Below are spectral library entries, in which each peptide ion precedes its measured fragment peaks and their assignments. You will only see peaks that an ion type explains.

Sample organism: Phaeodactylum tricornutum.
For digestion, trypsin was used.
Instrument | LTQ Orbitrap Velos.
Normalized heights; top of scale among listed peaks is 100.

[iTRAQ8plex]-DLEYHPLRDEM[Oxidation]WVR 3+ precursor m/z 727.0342
110.07	6	H immonium
136.07	2	Y immonium
159.09	2	W immonium
175.12	10	y1
420.24	12	b1
443.24	2	y3-NH3
481.75	3	b5 2+
533.32	2	b2
543.30	1	y4-CH4SO
662.36	6	b3
672.34	3	y5-CH4SO
705.70	100	precursor-CH4SO 3+
721.03	3	precursor-H2O 3+
721.36	6	precursor-NH3 3+
722.37	6	b9 2+
736.35	1	y5
759.37	2	y11 2+
759.86	2	y11 2+ M+1
786.91	2	b10 2+
825.42	5	b4
848.43	7	y13-CH4SO 2+
848.93	9	y13-CH4SO 2+ M+1
860.42	2	b11 2+
880.43	5	y13 2+
962.49	3	b5
1003.00	1	b13 2+
Probability correct: 0.99

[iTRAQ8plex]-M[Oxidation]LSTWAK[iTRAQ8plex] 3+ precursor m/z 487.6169
159.09	100	W immonium
260.14	9	int(TW-CO)
288.13	7	int(TW)
305.21	24	intact tag
346.21	14	y3-NH3 2+
451.32	85	y1
452.25	71	b1
501.33	5	b2-CH4SO
522.35	96	y2
537.34	6	a2
565.33	29	b2
634.35	10	b3-H2O
652.36	18	b3
689.41	4	b4-CH4SO
708.43	23	y3
725.42	4	a4
735.40	27	b4-H2O
753.41	27	b4
809.48	14	y4
Probability correct: 0.99